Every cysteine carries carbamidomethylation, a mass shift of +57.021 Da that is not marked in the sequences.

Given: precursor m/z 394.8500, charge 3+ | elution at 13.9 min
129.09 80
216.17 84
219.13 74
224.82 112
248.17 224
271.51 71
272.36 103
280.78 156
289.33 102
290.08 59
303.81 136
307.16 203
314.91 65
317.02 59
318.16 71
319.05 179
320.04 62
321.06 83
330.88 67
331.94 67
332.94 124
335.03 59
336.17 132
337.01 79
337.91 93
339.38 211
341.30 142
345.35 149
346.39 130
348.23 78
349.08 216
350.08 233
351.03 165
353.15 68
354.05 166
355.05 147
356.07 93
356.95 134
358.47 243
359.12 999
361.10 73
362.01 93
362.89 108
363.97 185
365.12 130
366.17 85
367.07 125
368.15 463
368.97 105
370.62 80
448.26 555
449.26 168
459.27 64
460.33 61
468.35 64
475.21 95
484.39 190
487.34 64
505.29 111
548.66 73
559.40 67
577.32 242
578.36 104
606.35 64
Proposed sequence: SKCETEAETK
Match confidence: 99%
Modified residues: only the fixed ones
Molecular formula: C46H79N13O21S
Monoisotopic mass: 1181.5234 Da
Explained intensity: 29%
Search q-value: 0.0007
Protein: Phosphoglycerate kinase (PGKS, Q66PT2)
Order not shown by the fragments: S1-K2, C3-E4, A7-E8, T9-K10
Peak labels: y1-H2O (129.09) | b2 (216.17) | y2 (248.17) | y5 2+ (289.33) | b5 2+ (303.81) | a3 (348.23) | b6 2+ (368.15) | y4 (448.26) | y4 M+1 (449.26) | b8 2+ (468.35) | y8 2+ (484.39) | b4 (505.29) | y5 (577.32) | y5 M+1 (578.36) | b5 (606.35)

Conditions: Species of origin: Euglena gracilis. Sample conditions: strain: Z1; medium: Hutner's medium; material: flagellar fraction. The digestion used trypsin. Instrument used: LTQ Orbitrap Velos. Fragmentation used: CID. MS2 resolution: low (0.5 m/z tolerance).